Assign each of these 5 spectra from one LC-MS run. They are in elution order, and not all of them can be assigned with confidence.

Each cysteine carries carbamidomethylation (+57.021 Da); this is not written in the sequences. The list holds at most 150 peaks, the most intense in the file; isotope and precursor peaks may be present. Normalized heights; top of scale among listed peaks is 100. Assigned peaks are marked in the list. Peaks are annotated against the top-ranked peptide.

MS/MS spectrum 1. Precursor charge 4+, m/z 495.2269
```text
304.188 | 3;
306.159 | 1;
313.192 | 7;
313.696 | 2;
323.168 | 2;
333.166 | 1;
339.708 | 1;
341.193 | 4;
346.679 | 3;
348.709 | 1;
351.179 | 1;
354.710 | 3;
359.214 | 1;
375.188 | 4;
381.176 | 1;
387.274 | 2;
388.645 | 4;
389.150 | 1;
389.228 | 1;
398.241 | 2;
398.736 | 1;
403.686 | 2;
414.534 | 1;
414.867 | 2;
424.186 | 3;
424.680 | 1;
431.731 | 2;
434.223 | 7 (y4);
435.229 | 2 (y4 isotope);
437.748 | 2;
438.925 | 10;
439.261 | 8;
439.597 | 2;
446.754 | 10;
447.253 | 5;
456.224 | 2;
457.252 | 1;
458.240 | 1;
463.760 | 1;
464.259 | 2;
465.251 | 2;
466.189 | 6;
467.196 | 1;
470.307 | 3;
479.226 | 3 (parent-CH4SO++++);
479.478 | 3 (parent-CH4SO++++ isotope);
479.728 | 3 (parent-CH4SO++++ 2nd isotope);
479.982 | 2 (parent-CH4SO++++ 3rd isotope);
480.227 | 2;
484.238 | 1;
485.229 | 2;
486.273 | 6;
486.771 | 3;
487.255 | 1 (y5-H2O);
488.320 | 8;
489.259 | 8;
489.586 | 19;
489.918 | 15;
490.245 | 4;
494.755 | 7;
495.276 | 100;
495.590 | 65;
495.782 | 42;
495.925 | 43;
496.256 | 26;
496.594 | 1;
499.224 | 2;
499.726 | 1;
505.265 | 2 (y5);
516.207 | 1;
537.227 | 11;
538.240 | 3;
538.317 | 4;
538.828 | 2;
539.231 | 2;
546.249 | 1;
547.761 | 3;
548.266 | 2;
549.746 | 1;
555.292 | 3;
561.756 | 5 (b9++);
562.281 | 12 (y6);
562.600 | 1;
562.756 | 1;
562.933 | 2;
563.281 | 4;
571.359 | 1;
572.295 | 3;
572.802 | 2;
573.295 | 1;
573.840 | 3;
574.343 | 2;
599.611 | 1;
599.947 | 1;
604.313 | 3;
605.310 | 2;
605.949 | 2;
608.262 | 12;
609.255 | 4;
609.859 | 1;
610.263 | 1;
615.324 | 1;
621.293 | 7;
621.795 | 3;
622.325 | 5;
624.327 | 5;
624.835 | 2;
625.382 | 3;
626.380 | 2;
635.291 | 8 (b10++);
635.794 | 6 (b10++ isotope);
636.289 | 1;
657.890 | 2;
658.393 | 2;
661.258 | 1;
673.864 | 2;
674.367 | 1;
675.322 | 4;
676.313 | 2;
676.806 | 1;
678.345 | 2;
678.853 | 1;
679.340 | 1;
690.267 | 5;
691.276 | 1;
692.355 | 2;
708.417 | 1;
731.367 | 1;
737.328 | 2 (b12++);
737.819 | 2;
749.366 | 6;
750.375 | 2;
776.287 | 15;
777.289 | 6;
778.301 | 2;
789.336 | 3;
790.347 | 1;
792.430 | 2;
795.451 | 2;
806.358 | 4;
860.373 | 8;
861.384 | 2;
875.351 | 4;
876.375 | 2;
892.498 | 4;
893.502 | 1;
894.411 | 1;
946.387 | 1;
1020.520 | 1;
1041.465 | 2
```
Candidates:
1. VEKDTDRDYFM(ox)GASEAK (fairly confident)
Looks chimeric with: MERDEDVAACMR (3+), giving y2 306.159, y3 466.189, y4 537.227, y5 608.262, b5 661.258, b6 776.287, b7 875.351

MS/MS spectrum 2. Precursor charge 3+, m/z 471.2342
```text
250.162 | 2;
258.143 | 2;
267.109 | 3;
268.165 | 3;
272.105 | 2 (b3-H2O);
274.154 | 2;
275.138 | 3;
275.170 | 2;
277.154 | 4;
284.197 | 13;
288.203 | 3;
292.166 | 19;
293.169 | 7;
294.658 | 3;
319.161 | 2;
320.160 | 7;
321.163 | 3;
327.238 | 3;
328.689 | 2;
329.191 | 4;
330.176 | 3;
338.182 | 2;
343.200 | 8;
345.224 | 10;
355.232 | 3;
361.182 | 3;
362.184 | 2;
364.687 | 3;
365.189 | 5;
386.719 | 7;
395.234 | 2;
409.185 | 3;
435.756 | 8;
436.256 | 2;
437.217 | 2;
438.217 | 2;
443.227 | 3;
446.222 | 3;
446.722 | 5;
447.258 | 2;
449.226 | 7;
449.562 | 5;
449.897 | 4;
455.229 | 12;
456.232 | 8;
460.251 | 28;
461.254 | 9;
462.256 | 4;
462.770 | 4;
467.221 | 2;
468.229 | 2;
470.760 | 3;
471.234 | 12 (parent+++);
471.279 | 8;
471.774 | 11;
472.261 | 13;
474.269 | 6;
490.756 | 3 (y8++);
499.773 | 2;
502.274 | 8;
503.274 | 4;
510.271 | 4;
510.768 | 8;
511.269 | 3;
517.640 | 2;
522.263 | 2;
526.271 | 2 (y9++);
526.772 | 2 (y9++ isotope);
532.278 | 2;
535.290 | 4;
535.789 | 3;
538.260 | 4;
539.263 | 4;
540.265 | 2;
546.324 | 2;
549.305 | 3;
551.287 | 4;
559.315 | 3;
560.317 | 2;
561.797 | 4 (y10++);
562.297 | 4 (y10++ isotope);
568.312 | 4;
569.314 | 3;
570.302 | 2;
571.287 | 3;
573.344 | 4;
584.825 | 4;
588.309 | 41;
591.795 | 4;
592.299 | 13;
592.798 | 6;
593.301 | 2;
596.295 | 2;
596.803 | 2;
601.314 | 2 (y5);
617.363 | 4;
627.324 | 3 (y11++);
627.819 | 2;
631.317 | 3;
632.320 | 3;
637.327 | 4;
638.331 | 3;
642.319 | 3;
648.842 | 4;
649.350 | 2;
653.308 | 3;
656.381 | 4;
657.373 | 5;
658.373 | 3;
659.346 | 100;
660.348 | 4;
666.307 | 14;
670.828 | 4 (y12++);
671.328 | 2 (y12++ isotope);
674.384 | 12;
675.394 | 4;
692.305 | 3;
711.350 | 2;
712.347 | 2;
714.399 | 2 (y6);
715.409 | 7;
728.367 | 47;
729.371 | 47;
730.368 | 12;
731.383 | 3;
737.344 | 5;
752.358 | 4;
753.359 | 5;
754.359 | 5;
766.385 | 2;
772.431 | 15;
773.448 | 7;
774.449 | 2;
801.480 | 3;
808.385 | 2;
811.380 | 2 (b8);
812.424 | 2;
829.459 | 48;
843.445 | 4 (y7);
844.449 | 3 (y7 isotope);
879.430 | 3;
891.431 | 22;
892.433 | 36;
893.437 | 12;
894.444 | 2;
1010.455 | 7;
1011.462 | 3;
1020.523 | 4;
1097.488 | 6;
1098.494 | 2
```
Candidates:
1. ASMAAHELLEDPK (leaning)
Looks chimeric with: TLDPAKPQVQALAVKDGK (4+), giving y3 319.161, y4 447.258, y5 546.324, y6 617.363, y8 801.480

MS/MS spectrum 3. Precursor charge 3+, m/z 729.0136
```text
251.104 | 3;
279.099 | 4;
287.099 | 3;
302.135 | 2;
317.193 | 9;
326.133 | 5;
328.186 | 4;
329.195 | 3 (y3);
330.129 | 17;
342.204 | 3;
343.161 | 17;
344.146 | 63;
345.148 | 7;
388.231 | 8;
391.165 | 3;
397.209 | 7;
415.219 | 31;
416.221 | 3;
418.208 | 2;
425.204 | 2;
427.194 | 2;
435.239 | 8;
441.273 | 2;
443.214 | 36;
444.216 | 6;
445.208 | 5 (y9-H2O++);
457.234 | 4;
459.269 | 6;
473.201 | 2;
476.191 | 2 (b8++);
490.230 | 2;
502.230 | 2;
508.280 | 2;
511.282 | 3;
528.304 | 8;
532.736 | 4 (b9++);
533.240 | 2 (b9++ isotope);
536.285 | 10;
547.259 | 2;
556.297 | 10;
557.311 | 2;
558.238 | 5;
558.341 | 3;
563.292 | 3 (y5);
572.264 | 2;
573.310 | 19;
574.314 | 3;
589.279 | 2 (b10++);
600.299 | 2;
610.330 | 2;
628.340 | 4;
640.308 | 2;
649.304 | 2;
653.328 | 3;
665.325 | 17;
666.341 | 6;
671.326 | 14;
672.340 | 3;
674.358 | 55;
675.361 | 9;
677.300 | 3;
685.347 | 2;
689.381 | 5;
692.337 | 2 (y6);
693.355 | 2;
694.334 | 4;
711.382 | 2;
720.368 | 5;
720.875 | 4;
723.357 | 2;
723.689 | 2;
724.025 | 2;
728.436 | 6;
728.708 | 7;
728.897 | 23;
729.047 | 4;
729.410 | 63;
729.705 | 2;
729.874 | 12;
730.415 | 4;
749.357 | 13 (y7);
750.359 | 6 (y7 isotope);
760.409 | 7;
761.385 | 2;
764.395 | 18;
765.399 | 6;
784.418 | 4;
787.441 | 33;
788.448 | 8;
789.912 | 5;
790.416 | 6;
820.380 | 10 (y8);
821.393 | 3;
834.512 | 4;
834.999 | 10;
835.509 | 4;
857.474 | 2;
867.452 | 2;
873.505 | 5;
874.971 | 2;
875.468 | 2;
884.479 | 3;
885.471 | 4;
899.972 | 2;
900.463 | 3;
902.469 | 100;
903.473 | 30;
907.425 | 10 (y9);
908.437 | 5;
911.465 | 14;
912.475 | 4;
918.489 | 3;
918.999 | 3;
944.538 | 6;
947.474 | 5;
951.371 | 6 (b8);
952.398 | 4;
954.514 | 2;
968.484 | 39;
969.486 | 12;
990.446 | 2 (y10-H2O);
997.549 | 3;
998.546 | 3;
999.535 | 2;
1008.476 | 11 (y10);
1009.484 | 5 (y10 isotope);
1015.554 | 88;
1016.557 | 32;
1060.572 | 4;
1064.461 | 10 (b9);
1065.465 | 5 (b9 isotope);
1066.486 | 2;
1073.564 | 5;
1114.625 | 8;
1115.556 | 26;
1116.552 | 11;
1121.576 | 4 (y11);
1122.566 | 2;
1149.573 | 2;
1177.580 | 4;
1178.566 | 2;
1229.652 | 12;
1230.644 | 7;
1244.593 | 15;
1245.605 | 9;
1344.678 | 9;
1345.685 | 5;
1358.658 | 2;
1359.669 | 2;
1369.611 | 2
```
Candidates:
1. GFRPSCDMLLTSAGESFGPR (fairly confident)
Looks chimeric with: IDDVLDLTNAAAAR (2+), giving y3 317.193, b3 344.146, y4 388.231, b4 443.214, y5 459.269, b5 556.297, y6 573.310, b6 671.326, y7 674.358, y8 787.441, y9 902.469, y10 1015.554, y11 1114.625, y12 1229.652, y13 1344.678

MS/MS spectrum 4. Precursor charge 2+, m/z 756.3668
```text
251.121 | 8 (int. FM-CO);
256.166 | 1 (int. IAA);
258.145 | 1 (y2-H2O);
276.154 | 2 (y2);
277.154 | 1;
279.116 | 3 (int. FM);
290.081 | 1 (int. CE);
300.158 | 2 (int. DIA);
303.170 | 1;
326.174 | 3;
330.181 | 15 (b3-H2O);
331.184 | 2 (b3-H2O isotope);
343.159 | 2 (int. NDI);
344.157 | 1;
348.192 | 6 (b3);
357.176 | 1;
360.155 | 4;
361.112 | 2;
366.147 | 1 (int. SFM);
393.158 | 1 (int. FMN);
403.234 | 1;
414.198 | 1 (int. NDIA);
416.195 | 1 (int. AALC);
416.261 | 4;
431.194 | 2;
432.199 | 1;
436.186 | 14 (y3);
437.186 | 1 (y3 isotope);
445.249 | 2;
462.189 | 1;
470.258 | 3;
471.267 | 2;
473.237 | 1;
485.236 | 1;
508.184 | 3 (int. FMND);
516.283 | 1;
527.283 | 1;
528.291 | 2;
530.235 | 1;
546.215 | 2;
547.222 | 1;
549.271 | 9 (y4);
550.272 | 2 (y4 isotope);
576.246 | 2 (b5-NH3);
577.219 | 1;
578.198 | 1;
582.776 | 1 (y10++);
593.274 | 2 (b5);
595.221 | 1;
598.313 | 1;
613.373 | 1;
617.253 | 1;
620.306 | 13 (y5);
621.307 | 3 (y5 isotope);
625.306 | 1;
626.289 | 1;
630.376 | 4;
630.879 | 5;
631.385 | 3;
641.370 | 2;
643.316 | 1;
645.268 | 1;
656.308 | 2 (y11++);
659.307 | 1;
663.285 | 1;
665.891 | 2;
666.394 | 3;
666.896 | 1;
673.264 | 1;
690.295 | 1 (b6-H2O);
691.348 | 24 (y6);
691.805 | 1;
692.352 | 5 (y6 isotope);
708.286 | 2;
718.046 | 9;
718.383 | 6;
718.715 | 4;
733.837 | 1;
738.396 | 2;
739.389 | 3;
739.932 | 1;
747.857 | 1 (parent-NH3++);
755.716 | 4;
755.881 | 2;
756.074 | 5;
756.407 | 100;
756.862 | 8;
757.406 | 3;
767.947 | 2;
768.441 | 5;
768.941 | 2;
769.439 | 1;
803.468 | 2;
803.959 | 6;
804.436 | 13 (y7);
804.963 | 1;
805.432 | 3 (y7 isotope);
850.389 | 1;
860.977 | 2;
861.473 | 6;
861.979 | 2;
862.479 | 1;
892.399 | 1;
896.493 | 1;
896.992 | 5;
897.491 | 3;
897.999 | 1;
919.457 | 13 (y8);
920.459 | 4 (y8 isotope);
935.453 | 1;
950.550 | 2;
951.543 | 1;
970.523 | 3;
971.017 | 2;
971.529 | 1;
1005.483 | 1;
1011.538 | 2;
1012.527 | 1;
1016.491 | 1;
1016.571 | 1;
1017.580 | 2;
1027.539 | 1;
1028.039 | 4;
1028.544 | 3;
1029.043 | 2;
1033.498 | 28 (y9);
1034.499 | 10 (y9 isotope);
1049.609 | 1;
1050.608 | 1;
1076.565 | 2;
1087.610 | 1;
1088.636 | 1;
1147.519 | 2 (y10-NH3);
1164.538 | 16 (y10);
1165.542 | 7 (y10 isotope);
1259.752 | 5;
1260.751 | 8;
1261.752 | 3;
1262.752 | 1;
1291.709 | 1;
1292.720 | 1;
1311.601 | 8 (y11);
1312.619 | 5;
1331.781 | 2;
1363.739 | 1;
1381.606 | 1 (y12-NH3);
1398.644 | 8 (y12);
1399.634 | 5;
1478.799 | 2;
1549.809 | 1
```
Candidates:
1. ISFMNDIAALCEK (confident)

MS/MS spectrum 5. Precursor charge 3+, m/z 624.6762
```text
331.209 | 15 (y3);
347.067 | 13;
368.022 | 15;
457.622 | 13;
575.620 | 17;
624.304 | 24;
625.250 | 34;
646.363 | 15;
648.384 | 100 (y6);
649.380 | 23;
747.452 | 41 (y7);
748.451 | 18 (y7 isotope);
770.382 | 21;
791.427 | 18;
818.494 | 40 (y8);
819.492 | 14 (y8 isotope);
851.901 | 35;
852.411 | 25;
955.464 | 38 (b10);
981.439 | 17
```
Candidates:
1. ANPGTCLLGAVAVGFLVGR (fairly confident)

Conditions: The biological material was derived from Myxococcus xanthus DK 1622. Cells grown exponentially in 1% CTT broth; whole-cell SLS lysis, trypsin digest and DIA, or biotin labelling, streptavidin pull-down and on-bead digest with DDA; nanoLC C18, Orbitrap Exploris 480, HCD. Experimental condition: strain: DK1622 background; material: cells. Protein cleavage by trypsin. Instrument used: Orbitrap Exploris 480. Fragmentation used: HCD.